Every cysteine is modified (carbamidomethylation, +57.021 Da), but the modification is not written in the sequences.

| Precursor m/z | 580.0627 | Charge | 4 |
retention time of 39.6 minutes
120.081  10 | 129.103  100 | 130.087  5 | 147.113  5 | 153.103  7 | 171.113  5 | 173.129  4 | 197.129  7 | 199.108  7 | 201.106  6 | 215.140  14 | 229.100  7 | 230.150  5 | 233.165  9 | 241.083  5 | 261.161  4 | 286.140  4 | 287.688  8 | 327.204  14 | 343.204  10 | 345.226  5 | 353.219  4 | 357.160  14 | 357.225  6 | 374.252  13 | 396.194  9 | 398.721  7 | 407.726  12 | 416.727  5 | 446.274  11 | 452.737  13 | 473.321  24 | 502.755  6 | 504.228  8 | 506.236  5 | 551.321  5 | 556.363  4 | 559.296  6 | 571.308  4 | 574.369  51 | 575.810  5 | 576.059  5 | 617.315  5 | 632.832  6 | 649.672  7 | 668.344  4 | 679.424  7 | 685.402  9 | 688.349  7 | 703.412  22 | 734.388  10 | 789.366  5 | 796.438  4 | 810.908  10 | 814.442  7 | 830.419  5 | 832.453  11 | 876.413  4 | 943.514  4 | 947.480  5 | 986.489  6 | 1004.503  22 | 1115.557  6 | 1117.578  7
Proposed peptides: {"ELKPTKPMQFLGDEETVRKA": 0.99}
Elemental formula: C102H169N27O32S
Bond coverage: 11 of 19
Protein match: Phosphoglycerate mutase 2 (PGAM2, P15259)
Location: 223-242
Species: Homo sapiens
Measured neutral mass: 2316.222 Da
Residues whose order the peaks leave open: E1-K3, P4-K6, P7-Q9, R18-A20
Peak annotations:
120.081  10 immonium F | 129.103  100 unassigned | 130.087  5 unassigned | 147.113  5 unassigned | 153.103  7 unassigned | 171.113  5 int. LG | 173.129  4 unassigned | 197.129  7 unassigned | 199.108  7 int. PT | 201.106  6 int. PM-CO | 215.140  14 a_2 | 229.100  7 int. PM | 230.150  5 int. TK | 233.165  9 int. FL-CO | 241.083  5 unassigned | 261.161  4 int. FL | 286.140  4 int. LGD | 287.688  8 y_5 2+ | 327.204  14 int. KPT | 343.204  10 y_6-H2O 2+ | 345.226  5 unassigned | 353.219  4 b_3-H2O | 357.160  14 int. PMQ | 357.225  6 y_3-NH3 | 374.252  13 y_3 | 396.194  9 unassigned | 398.721  7 unassigned | 407.726  12 y_7-H2O 2+ | 416.727  5 y_7 2+ | 446.274  11 unassigned | 452.737  13 unassigned | 473.321  24 y_4 | 502.755  6 y_9 2+ | 504.228  8 int. PMQF | 506.236  5 unassigned | 551.321  5 b_5-H2O | 556.363  4 y_5-H2O | 559.296  6 y_10 2+ | 571.308  4 unassigned | 574.369  51 y_5 | 575.810  5 precursor-NH3 4+ | 576.059  5 precursor-NH3 4+ M+1 | 617.315  5 int. PMQFL | 632.832  6 y_11 2+ | 649.672  7 y_17 3+ | 668.344  4 unassigned | 679.424  7 unassigned | 685.402  9 y_6-H2O | 688.349  7 y_12-NH3 2+ | 703.412  22 y_6 | 734.388  10 b_13-H2O 2+ | 789.366  5 unassigned | 796.438  4 unassigned | 810.908  10 y_14 2+ | 814.442  7 y_7-H2O | 830.419  5 unassigned | 832.453  11 y_7 | 876.413  4 unassigned | 943.514  4 unassigned | 947.480  5 y_8 | 986.489  6 y_9-H2O | 1004.503  22 y_9 | 1115.557  6 unassigned | 1117.578  7 y_10

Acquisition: The sample was obtained from Homo sapiens. Fragmentation type: HCD.